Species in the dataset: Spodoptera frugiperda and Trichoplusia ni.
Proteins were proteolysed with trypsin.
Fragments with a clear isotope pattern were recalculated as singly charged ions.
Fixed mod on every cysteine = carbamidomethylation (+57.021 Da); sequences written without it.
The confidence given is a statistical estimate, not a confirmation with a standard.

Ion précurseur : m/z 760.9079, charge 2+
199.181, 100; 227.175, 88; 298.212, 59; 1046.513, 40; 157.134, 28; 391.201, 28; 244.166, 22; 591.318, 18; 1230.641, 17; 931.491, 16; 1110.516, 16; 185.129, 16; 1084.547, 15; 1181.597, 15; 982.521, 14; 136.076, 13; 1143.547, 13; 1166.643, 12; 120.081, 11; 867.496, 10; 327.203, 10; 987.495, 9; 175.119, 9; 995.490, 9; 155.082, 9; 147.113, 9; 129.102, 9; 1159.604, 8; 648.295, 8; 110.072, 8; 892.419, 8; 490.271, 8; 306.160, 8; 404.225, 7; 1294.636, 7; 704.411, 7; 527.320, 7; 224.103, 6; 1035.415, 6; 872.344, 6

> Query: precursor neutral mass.
The m/z less the proton mass (1.00728), all multiplied by 2, is 1519.801 Da.

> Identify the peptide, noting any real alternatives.
IIAIDGSM(ox)ITVM(ox)PK
Certainty: 0.99
Also possible: nothing close

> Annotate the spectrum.
147.113: y1 +K
244.166: y2 +P
391.201: y3 +M(ox)
490.271: y4 +V
591.318: y5 +T
995.490: y9
1110.516: y10 +D
1294.636: y12 +AI
227.175: b2 +II
298.212: b3 +A
129.102: y1-H2O
327.203: y3-CH4SO
527.320: y5-CH4SO
931.491: y9-CH4SO
1046.513: y10-CH4SO
1159.604: y11-CH4SO
1230.641: y12-CH4SO
199.181: a2
157.134: int(IA-CO)
185.129: int(IA)

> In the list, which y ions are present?
y1, y2, y3, y4, y5, y9, y10 and y12.

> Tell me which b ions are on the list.
b2 and b3.

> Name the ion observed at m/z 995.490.
Peak m/z 995.490 -> y9: the last 9 residues (GSMITVMPK), charge 1+.

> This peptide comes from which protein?
Transcription elongation factor SPT5 (LOC118273716, A0A2H1V6P2, Spodoptera frugiperda), residues 500 to 513 (shared; other genes: 1).